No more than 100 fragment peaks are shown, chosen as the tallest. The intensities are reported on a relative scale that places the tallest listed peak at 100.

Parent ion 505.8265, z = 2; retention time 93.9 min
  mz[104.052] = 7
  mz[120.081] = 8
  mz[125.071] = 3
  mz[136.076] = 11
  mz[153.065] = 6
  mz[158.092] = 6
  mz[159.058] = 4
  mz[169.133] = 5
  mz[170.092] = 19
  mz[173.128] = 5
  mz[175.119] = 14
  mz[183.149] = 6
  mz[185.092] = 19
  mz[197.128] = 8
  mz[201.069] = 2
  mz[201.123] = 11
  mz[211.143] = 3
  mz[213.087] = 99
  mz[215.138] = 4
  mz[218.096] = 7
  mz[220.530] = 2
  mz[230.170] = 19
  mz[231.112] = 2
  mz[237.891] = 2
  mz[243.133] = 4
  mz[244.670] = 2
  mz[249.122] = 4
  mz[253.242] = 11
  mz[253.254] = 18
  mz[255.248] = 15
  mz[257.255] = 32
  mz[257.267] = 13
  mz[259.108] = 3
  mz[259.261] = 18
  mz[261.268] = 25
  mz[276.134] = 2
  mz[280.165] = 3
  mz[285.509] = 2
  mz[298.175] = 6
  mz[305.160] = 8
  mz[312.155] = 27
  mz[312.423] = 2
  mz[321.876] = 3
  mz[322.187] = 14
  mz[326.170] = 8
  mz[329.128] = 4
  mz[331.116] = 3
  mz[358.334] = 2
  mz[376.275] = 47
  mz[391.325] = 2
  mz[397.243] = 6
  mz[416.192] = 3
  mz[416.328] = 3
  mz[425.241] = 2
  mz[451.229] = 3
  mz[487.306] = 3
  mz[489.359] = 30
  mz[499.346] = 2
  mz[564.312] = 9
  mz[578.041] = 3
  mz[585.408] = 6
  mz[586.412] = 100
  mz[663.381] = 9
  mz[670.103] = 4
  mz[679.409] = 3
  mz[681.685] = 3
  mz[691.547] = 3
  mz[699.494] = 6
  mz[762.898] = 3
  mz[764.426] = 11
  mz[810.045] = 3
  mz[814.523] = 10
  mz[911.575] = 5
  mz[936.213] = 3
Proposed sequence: VPDIPIK(tmt) (99%)
Modified residues: a TMT 6/10/11-plex tag on K7 | Formula: C45[13C]4H84N9[15N]O12 | Mass error: +1.0 ppm | Matched intensity: 35% | Bonds covered: 6 of 6 | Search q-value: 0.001 | Measured neutral mass: 1009.638 Da
Fragment ions:
m/z 586.412: y3
m/z 376.275: y1
m/z 489.359: y2
m/z 312.155: b3
m/z 230.170: tag ion
m/z 814.523: y5
m/z 197.128: b2
m/z 326.170: internal-PDI
m/z 699.494: y4
m/z 397.243: a4
m/z 169.133: a2
m/z 911.575: y6
m/z 425.241: b4

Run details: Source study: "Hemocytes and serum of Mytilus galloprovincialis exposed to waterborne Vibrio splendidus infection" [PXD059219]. The material is from Mytilus galloprovincialis. Recorded for this sample: run type: fraction series; material: hemocytes; tmt mix: 5 control and 5 Vibrio splendidus infected pools; fraction: high pH fraction 3. Cleavage enzyme: trypsin. Measurements were performed with LTQ Orbitrap Elite as the instrument.